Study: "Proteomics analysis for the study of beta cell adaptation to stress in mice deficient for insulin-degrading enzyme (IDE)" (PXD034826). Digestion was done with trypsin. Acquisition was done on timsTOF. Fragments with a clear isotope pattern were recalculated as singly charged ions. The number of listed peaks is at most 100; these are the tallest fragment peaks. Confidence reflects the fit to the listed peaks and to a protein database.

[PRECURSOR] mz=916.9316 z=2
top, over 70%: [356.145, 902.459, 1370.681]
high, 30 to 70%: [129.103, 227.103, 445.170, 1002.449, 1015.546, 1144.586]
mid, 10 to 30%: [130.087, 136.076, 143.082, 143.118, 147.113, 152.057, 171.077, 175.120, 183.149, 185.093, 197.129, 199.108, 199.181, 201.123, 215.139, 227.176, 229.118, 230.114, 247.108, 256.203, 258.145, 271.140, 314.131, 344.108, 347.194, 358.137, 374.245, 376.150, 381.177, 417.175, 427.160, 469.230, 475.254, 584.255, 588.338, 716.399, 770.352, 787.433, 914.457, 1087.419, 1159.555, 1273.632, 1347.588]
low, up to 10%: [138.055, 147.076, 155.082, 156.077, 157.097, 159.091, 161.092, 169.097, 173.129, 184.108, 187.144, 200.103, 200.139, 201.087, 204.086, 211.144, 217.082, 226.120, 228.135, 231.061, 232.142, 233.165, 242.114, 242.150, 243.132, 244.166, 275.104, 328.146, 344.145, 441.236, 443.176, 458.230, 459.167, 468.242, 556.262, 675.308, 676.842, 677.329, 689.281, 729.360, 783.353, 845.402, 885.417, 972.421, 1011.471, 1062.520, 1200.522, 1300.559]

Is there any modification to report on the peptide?
Yes, the peptide has cyclisation to pyroglutamate on the N-terminus.

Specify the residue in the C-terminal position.
That is lysine (K).

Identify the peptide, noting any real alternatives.
#1 (-17.03)-QYTSPEEIDAQLQAEK: 0.99

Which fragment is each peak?
129.103 y1-H2O
130.087 y1-NH3
136.076 imm(Y)
147.113 y1
247.108 a2
258.145 y2-H2O
275.104 b2
347.194 y3
356.145 PEE internal
358.137 b3-H2O
376.150 b3
443.176 SPEE internal
445.170 b4-H2O
458.230 y4-NH3
469.230 PEEI internal
475.254 y4
584.255 PEEID internal
588.338 y5
676.842 y12-H2O++
677.329 y12-NH3++
689.281 b6
716.399 y6
729.360 y13++
787.433 y7
902.459 y8
1015.546 y9
1144.586 y10
1273.632 y11
1370.681 y12

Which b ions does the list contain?
b2, b3 and b6.

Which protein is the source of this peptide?
28 kDa heat- and acid-stable phosphoprotein (Pdap1, Q3UHX2), residues 16 to 31.

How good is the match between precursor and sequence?
Theoretical m/z 916.9311; mass error +0.6 ppm.